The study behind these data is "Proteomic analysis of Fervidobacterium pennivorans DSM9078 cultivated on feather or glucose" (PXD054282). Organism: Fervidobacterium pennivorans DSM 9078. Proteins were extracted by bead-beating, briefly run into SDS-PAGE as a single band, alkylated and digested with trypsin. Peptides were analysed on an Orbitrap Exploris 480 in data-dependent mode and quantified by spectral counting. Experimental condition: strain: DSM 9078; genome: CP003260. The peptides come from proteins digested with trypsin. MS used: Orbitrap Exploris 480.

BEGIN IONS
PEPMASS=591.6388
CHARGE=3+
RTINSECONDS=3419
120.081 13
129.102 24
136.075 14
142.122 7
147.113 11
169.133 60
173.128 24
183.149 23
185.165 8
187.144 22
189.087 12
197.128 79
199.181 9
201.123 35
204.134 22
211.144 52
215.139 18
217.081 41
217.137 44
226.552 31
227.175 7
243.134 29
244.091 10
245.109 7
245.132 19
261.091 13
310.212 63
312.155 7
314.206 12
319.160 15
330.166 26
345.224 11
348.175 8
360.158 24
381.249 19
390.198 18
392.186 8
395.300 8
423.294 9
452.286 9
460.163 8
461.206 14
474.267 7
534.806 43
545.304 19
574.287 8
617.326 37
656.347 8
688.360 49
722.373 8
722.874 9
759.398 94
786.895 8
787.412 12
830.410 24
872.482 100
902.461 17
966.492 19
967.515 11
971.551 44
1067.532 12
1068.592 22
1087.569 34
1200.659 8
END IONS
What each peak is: 345.22: y(3) +LGR, 474.27: y(4) +E, 545.30: y(5) +A, 902.46: y(8) +DEI, 1087.57: y(10) +GK, 1200.66: y(11) +I, 722.37: y(13)++ +DQ, 786.90: y(14)++ +E, 830.41: y(15)++ +S, 201.12: b(2) +IS, 330.17: b(3) +E, 656.35: y(12)-NH3++, 312.16: b(3)-H2O, 173.13: a(2), 722.87: y(13)++ isotope
Rank 1: ISEDQIGKDEIAELGR
Estimated confidence: 50%
Other possibilities: ISEDQLGKDEIAELGR, 50%
The I/L forms fit the peaks equally well.